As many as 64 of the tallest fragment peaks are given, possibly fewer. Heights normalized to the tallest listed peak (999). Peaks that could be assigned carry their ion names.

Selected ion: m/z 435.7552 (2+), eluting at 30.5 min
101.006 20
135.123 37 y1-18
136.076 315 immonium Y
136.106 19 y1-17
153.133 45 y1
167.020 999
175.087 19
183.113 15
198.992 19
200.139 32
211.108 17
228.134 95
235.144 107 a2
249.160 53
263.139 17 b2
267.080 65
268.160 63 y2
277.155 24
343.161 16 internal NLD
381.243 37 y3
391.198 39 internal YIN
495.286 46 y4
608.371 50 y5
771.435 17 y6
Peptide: VYINLDK(+6), confident, 99%
Calculated monoisotopic mass: 869.4954 Da; Error: +0.5 ppm; Share of listed intensity explained: 37%; Bonds covered: 6 of 6; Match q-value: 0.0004; Source protein: NADH dehydrogenase [ubiquinone] iron-sulfur protein 6, mitochondrial (Ndufs6, P52503); Taxon: Mus musculus; Observed mass: 869.496 Da

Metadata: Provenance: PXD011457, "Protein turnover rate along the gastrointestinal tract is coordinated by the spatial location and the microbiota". Taxonomy: Mus musculus. Sample conditions: treatment: germ-free. Digestion enzyme: trypsin. Fragmentation by HCD.